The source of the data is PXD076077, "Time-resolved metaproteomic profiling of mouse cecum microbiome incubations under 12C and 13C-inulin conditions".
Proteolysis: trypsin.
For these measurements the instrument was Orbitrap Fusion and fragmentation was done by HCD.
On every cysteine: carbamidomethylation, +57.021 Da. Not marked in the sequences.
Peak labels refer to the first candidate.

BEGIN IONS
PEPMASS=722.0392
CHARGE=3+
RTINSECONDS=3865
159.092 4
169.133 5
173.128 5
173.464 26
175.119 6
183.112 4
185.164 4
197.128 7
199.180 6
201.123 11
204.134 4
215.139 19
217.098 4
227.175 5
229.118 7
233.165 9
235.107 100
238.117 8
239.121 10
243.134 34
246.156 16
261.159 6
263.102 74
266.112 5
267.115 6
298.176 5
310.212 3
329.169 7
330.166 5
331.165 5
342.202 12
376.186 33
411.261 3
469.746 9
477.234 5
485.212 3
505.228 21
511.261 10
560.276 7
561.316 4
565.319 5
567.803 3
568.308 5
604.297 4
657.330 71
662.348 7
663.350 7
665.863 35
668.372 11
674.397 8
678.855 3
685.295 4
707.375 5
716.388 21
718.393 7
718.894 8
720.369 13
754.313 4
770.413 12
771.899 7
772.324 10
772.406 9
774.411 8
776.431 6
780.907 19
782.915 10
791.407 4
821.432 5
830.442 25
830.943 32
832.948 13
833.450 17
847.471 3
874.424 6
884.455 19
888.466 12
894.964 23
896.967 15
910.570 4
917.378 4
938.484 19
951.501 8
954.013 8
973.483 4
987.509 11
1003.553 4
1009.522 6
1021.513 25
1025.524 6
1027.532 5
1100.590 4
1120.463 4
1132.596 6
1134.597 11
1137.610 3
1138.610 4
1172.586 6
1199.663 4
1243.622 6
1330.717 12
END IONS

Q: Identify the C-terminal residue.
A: Arginine, i.e. R.

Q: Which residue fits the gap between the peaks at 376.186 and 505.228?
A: Measured gap 129.042 versus residue mass 129.043: a match to glutamate (E).

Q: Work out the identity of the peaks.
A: 169.133 (PV-CO internal), 175.119 (y1), 197.128 (PV internal), 201.123 (EV-CO internal), 215.139 (LE-CO internal), 229.118 (EV internal), 233.165 (FL-CO internal), 235.107 (a2), 243.134 (LE internal), 246.156 (y2), 261.159 (FL internal), 263.102 (b2), 298.176 (TPV internal), 310.212 (PVL internal), 329.169 (y7^2+), 330.166 (VET internal), 342.202 (LEV internal), 376.186 (b3), 411.261 (TPVL internal), 477.234 (a4), 505.228 (b4), 511.261 (y10^2+), 560.276 (y6), 561.316 (PVLHN internal), 567.803 (y11^2+), 604.297 (b5), 657.330 (y7), 665.863 (y13^2+), 674.397 (PVLHNI internal), 707.375 (y14-H2O^2+), 716.388 (y14^2+), 770.413 (y8), 771.899 (y15-H2O^2+), 772.406 (y15-H2O^2+ isotope), 780.907 (y15^2+), 821.432 (y16-H2O^2+), 830.442 (y16^2+), 830.943 (y16^2+ isotope), 884.455 (y9), 894.964 (y17^2+), 951.501 (y18^2+), 1021.513 (y10), 1134.597 (y11), 1330.717 (y13)

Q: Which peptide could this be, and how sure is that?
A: DFLEVETPVLHNIPGGAEAR
Chance of being right: 0.99

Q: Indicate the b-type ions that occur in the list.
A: b2, b3, b4 and b5.

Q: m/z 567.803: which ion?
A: The signal at m/z 567.803 is annotated y11^2+: the last 11 residues (LHNIPGGAEAR), charge 2+.

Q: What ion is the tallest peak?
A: You are looking at a2 at m/z 235.107, which corresponds to the first 2 residues (DF), charge 1+, minus CO.